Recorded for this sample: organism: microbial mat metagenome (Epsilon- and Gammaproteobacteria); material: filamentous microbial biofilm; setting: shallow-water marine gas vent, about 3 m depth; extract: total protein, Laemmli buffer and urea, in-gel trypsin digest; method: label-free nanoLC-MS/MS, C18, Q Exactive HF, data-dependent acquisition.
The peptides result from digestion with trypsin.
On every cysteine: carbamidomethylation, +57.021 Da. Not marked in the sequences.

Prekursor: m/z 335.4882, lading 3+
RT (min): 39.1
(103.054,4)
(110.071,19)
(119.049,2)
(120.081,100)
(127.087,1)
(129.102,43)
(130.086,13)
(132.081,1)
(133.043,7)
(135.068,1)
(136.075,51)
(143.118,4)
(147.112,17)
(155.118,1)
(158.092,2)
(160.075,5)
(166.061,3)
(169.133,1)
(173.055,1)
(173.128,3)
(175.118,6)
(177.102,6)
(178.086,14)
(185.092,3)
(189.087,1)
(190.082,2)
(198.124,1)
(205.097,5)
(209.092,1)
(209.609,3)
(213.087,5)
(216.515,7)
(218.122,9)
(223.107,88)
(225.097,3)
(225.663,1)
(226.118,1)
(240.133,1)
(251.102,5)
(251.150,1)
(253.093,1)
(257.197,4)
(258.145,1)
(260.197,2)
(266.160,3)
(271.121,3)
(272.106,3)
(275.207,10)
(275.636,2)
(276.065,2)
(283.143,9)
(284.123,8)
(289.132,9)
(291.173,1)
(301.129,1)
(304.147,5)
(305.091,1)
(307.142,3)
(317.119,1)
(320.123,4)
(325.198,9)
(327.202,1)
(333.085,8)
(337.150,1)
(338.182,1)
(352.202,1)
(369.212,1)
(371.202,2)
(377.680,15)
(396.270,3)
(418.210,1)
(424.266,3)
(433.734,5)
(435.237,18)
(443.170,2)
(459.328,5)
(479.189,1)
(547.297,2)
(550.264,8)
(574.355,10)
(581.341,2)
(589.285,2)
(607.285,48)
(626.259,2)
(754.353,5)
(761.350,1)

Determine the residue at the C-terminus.
Lysine [K].

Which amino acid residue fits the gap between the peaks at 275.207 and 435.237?
Observed 160.030, residue mass 160.031, matched to cysteine (C) with carbamidomethylation.

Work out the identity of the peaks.
120.081 imm F; 129.102 y1-H2O; 130.086 y1-NH3; 133.043 imm C(cam); 136.075 imm Y; 147.112 y1; 173.055 int. GD; 177.102 int. FG-CO; 205.097 int. FG; 209.609 y3-NH3^2; 218.122 y3^2; 223.107 a2; 251.102 b2; 257.197 y2-H2O; 275.207 y2; 275.636 y4^2; 276.065 int. DC; 289.132 int. CK; 304.147 y5^2; 320.123 int. FGD; 333.085 int. GDC; 377.680 y6^2; 418.210 y3-NH3; 435.237 y3; 550.264 y4; 607.285 y5; 754.353 y6

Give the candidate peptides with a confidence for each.
SYFGDCKK - 0.99

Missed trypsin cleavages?
No cut occurred after K7, so the count is 1.

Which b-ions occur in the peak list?
b2.